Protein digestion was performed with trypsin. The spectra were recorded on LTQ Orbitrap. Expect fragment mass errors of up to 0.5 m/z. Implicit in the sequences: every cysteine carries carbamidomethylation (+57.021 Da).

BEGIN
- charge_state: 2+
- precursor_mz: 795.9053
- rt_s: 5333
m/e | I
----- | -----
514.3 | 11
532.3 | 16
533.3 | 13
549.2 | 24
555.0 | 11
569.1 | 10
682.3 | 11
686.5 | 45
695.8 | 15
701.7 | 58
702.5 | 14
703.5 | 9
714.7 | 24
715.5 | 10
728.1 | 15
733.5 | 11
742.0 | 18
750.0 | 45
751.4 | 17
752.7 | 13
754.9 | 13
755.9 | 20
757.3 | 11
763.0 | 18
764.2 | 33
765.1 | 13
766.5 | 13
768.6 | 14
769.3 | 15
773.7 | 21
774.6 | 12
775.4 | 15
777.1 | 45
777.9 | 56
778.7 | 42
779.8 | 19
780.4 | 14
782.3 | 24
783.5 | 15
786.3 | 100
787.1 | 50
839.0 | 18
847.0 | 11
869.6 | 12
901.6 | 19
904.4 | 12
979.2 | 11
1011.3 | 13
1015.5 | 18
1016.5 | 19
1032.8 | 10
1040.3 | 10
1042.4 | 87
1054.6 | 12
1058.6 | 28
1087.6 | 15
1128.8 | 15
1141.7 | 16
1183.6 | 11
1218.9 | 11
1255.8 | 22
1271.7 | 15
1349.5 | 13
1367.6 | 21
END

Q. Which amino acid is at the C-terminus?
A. K, lysine.

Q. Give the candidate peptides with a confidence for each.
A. TSM[+15.9949]NVNEIFMAIAK[+6.0201]
Estimated confidence: secure

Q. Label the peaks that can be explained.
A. 1042.4 -> y9, 701.7 -> y12^2, 686.5 -> y6, 549.2 -> b5, 1255.8 -> y11, 1367.6 -> b12, 532.3 -> b5-NH3, 1141.7 -> y10, 1183.6 -> b10

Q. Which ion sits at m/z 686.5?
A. At m/z 686.5 the ion is y6, which denotes the last 6 residues (FMAIAK), charge 1+.

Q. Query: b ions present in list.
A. b5, b10 and b12.

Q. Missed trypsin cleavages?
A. Missed cleavages: none.